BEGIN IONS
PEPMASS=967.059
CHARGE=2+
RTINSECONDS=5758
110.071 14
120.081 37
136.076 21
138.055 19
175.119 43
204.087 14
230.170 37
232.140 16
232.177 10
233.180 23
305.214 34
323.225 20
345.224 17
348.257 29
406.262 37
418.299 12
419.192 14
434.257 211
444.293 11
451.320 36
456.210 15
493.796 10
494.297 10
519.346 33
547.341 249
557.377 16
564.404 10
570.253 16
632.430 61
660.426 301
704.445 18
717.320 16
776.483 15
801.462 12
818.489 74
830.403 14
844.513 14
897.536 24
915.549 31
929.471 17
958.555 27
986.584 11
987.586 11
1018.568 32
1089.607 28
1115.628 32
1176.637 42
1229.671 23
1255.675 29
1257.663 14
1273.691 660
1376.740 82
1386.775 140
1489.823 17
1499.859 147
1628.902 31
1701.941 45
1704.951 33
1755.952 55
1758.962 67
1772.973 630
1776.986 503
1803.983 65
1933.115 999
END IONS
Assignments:
175.119	y1 +R
232.140	y2 +G
345.224	y3 +L
444.293	y4 +V
557.377	y5 +L
704.445	y6 +F
818.489	y7 +N
1018.568	y9 +AE
1089.607	y10 +A
1176.637	y11 +S
1273.691	y12 +P
1386.775	y13 +L
1499.859	y14 +L
434.257	b1 +(+304.21)-E
547.341	b2 +L
660.426	b3 +L
844.513	b5 +PS
915.549	b6 +A
986.584	b7 +A
1115.628	b8 +E
1229.671	b9 +N
1376.740	b10 +F
1489.823	b11 +L
801.462	y7-NH3
1255.675	y12-H2O
897.536	b6-H2O
406.262	a1
519.346	a2
632.430	a3
1933.115	precursor
456.210	internal PSAAE
570.253	internal PSAAEN
120.081	immonium F
305.214	cleaved tag
987.586	b7 isotope
Sequence: (+304.21)-ELLPSAAENFLVLGR [confident]
Modified residues: a TMTpro tag on the N-terminus
Elemental formula: C82[13C]7H146N20[15N]2O25
Monoisotopic mass: 1932.1005 Da
Explained intensity: 66%
Bond coverage: 14 of 14
Organism: Rattus norvegicus
Order not fixed by the main ion series: none

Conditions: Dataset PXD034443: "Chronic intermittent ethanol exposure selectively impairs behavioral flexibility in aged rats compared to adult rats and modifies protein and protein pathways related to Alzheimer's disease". Taxonomy: Rattus norvegicus. Conditions of this sample: material: hippocampus; time: aged (70 weeks old at start); tmt mix: ethanol gavage and water gavage rats; fraction: 9. The proteins were cleaved with trypsin. The spectra were recorded on Q Exactive HF.